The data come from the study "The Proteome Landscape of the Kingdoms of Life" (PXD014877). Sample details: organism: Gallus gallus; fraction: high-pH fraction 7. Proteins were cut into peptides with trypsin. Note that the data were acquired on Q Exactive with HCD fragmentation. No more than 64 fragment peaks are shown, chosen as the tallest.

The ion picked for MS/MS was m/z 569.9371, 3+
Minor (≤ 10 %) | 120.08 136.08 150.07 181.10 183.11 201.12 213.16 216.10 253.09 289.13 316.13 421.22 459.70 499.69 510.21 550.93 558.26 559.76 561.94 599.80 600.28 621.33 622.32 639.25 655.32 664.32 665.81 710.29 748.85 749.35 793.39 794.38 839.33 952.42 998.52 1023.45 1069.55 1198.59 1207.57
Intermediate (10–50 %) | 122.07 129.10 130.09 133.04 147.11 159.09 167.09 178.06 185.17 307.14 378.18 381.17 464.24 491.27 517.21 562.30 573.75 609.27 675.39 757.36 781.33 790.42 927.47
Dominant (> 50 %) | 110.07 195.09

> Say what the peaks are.
ion	m/z
y1 +K	147.11
y2 +C[Carbamidomethyl]	307.14
y3 +A	378.18
y4 +L	491.27
y5 +A	562.30
y6 +L	675.39
y7 +D	790.42
y8 +H	927.47
y8(2+)	464.24
y9 +A	998.52
y10 +A	1069.55
y11 +E	1198.59
y11(2+)	599.80
y12(2+) +E	664.32
y13(2+) +W	757.36
y14(3+) +H	550.93
b2 +GH	195.09
b3 +W	381.17
b4 +E	510.21
b5 +E	639.25
b6 +A	710.29
b7 +A	781.33
b8(2+) +H	459.70
b9(2+) +D	517.21
b10(2+) +L	573.75
b11(2+) +A	609.27
b12(2+) +L	665.81
y1-H2O	129.10
y1-NH3	130.09
y2-H2O	289.13
y12-H2O(2+)	655.32
y13-NH3(2+)	748.85
a2	167.09
int HD	253.09
int WE	316.13
imm H	110.07
imm C(cam)	133.04
imm W	159.09
y13-NH3(2+) M+1	749.35

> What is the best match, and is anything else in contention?
GHWEEAAHDLALAC[Carbamidomethyl]K
Confidence in the match: secure, 99%
Other contenders: nothing close